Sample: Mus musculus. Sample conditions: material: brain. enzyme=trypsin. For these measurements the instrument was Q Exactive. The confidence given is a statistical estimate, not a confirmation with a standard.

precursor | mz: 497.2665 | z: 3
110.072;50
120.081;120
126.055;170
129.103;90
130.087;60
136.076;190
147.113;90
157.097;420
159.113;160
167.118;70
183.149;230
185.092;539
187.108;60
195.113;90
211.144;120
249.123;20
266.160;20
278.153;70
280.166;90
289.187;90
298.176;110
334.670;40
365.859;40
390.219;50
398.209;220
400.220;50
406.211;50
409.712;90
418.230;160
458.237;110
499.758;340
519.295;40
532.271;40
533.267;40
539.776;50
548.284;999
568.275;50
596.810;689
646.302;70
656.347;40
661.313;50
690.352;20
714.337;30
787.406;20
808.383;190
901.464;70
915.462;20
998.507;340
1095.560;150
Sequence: SPLPPPSASHLQMK (confidence 0.99)
Theoretical neutral mass: 1488.7759 Da
Intensity explained: 71%
Backbone bonds with an ion: 8 of 13
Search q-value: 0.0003
From protein: Potassium voltage-gated channel subfamily B member 2 (Kcnb2, A6H8H5)
Position in protein: 619-632
Neutral mass: 1488.778 Da
Residues the ladder does not order: S1-P2, P6-H10
Identified fragments: 147.113 (y1), 278.153 (y2), 406.211 (y3), 519.295 (y4), 998.507 (y9), 499.758 (y9^2+), 1095.560 (y10), 548.284 (y10^2+), 596.810 (y11^2+), 398.209 (y11^3+), 185.092 (b2), 298.176 (b3), 129.103 (y1-H2O), 130.087 (y1-NH3), 539.776 (y10-NH3^2+), 280.166 (b3-H2O), 157.097 (a2), 167.118 (int(PP-CO)), 183.149 (int(PL-CO)), 195.113 (int(PP)), 211.144 (int(PL)), 110.072 (imm(H))